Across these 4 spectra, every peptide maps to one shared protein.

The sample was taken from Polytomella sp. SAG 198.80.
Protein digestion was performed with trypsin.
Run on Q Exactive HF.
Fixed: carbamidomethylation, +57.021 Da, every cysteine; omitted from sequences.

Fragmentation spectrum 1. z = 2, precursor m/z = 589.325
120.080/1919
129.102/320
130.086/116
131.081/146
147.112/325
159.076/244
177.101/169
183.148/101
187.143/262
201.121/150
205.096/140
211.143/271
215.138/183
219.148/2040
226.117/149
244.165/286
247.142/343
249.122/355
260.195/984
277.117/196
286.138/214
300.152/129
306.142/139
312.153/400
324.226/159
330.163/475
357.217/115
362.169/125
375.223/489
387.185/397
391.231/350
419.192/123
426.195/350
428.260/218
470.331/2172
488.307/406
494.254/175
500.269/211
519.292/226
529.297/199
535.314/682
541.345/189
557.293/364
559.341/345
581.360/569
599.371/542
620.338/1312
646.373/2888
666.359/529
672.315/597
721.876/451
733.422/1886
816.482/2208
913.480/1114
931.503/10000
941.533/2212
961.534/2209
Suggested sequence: FVDGISALDLK (high, 99%)
Marked peaks:
- 120.08: immonium F
- 129.10: y1-H2O
- 130.09: y1-NH3
- 131.08: internal SA-CO
- 147.11: y1
- 159.08: internal SA
- 201.12: internal IS
- 219.15: a2
- 247.14: b2
- 260.20: y2
- 286.14: internal DGI
- 300.15: internal ALD
- 362.17: b3
- 375.22: y3
- 387.19: internal SALD
- 419.19: b4
- 488.31: y4
- 559.34: y5
- 646.37: y6
- 816.48: y8
- 931.50: y9

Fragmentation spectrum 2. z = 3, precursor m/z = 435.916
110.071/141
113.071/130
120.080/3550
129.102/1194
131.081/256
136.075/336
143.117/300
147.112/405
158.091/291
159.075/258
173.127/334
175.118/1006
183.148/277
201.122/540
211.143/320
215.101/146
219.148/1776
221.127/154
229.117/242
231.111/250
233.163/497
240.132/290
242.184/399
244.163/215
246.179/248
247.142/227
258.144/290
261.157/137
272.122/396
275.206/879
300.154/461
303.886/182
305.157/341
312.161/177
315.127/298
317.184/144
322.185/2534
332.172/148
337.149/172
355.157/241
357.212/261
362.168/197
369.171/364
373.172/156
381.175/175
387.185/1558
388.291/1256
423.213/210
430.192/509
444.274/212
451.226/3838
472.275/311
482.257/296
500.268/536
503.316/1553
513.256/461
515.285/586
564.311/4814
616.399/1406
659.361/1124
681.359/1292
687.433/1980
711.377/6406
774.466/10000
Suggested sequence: FVDGISALDLKK (high, 99%)
Marked peaks:
- 120.08: immonium F
- 129.10: y1-H2O
- 147.11: y1
- 219.15: a2
- 240.13: internal GIS-H2O
- 247.14: b2
- 258.14: internal GIS
- 272.12: internal VDG
- 275.21: y2
- 300.15: internal ALD
- 357.21: internal DLK
- 362.17: b3
- 387.19: internal SALD
- 388.29: y3
- 444.27: y8++
- 503.32: y4
- 616.40: y5
- 687.43: y6
- 774.47: y7

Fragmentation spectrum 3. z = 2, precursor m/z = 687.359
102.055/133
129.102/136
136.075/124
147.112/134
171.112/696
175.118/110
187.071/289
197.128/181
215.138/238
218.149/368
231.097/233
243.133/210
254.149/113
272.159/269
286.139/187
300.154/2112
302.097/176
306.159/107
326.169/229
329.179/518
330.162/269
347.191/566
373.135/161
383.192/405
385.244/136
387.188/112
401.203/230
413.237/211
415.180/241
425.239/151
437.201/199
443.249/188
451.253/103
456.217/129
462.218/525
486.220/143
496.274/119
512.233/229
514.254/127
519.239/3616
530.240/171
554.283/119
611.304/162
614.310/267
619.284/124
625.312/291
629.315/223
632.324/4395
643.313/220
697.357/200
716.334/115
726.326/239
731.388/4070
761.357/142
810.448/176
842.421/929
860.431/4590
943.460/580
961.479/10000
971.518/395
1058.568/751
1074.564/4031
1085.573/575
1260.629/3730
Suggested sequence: LGELTEVLGDEAK (high, 99%)
Marked peaks:
- 102.06: immonium E
- 129.10: y1-H2O
- 147.11: y1
- 171.11: b2
- 187.07: internal GE
- 197.13: internal LT-H2O
- 215.14: internal LT
- 218.15: y2
- 231.10: internal TE
- 243.13: internal EL
- 272.16: a3
- 286.14: internal LGD
- 300.15: b3
- 302.10: internal GDE
- 329.18: y3-H2O
- 330.16: y3-NH3
- 347.19: y3
- 373.14: internal GDEA
- 385.24: a4
- 401.20: internal GELT
- 413.24: b4
- 415.18: internal LGDE
- 443.25: internal LTEV
- 462.22: y4
- 496.27: b5-H2O
- 519.24: y5
- 614.31: y6-H2O
- 625.31: b6-H2O
- 632.32: y6
- 731.39: y7
- 842.42: y8-H2O
- 860.43: y8
- 961.48: y9
- 1074.56: y10
- 1260.63: y12

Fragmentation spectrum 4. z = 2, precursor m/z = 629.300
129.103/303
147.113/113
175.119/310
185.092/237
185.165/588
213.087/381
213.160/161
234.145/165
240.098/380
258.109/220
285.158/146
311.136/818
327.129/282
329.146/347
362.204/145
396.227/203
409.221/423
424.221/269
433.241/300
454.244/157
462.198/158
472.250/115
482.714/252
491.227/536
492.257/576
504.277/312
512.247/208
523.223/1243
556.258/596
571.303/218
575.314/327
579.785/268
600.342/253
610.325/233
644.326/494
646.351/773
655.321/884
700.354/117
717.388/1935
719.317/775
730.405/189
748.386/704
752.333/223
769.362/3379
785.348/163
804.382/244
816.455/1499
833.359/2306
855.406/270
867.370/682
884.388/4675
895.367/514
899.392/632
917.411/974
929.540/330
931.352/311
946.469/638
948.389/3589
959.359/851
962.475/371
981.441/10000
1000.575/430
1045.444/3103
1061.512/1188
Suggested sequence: IVPDNYM[+15.9949]YAR (high, 99%)
Marked peaks:
- 175.12: y1
- 185.17: a2
- 213.16: b2
- 327.13: internal PDN
- 409.22: y3
- 491.23: y8-CH4SO++
- 492.26: y4-CH4SO
- 523.22: y8++
- 556.26: y4
- 655.32: y5-CH4SO
- 719.32: y5
- 769.36: y6-CH4SO
- 833.36: y6
- 884.39: y7-CH4SO
- 931.35: y7-NH3
- 948.39: y7
- 981.44: y8-CH4SO
- 1045.44: y8

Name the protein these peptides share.
Nucleolar protein 56 (PPAR00522_LOCUS3301, A0A7S0YB79, Polytomella parva).

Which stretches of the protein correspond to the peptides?
FVDGISALDLK (135-145), FVDGISALDLKK (135-146), IVPDNYMYAR (206-215), LGELTEVLGDEAK (231-243).

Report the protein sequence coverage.
35 of 478 amino acid residues (7%).